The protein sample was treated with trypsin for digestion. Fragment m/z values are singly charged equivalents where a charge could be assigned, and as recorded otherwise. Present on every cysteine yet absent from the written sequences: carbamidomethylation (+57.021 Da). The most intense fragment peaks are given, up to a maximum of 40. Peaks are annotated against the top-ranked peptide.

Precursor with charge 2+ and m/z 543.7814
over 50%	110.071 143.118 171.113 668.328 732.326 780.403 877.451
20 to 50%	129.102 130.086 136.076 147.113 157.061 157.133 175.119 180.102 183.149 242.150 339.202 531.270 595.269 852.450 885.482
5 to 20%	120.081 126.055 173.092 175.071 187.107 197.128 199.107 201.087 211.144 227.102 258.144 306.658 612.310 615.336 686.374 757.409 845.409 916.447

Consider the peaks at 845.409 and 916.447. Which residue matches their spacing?
The gap amounts to 71.038; the matching residue is alanine (A) at residue mass 71.037.

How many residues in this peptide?
9 residues in total.

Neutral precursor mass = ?
The calculation (m/z − 1.00728) × 2 returns 1085.548 Da.

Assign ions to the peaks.
175.119	y1 +R
595.269	y4 +CM[Oxidation]I
732.326	y5 +H
845.409	y6 +L
916.447	y7 +A
171.113	b2 +GL
242.150	b3 +A
531.270	y4-CH4SO
668.328	y5-CH4SO
852.450	y7-CH4SO
143.118	a2
110.071	immonium H

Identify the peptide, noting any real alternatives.
* GLALHCM[Oxidation]IR, 99%